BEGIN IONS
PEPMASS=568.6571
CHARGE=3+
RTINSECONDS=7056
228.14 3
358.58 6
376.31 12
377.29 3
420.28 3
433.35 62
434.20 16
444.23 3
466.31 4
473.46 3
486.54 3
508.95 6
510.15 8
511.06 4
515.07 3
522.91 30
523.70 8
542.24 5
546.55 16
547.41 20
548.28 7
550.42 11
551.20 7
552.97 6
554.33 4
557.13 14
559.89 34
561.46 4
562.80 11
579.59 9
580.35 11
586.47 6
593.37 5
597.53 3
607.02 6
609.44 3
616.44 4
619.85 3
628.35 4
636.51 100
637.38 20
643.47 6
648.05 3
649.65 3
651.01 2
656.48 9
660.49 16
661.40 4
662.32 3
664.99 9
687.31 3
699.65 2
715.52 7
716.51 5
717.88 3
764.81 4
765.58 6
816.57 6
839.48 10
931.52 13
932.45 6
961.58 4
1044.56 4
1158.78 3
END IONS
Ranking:
1) (+229.16)-DVDGVTDINLGK(+229.16), probability 99%
Modifications: a TMT 6/10/11-plex tag on the N-terminus and a TMT 6/10/11-plex tag on K12
Elemental formula: C68[13C]8H128N16[15N]2O25
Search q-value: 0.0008
From protein: Monofunctional C1-tetrahydrofolate synthase, mitochondrial (MTHFD1L, Q6UB35)
Protein positions: 178-189
Species: Homo sapiens
Residues the ladder does not order: D1-V2, D3-G4
Explained peaks:
  376.31 y(1)
  377.29 y(1) 13C
  433.35 y(2)
  434.20 y(2) 13C
  444.23 b(2)
  466.31 b(7)^2+
  522.91 b(8)^2+
  546.55 y(3)
  562.80 p-18^3+
  616.44 b(4)
  636.51 b(10)^2+
  643.47 y(4)-17
  660.49 y(4)
  661.40 y(4) 13C
  664.99 b(11)^2+
  715.52 b(5)
  816.57 b(6)
  931.52 b(7)
  932.45 b(7) 13C
  1044.56 b(8)
  1158.78 b(9)

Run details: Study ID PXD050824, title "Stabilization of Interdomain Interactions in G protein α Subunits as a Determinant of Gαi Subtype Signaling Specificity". The analysed material came from Homo sapiens. The digestion used trypsin. Which instrument and fragmentation? Orbitrap Fusion and CID. Expect fragment mass errors of up to 0.5 m/z.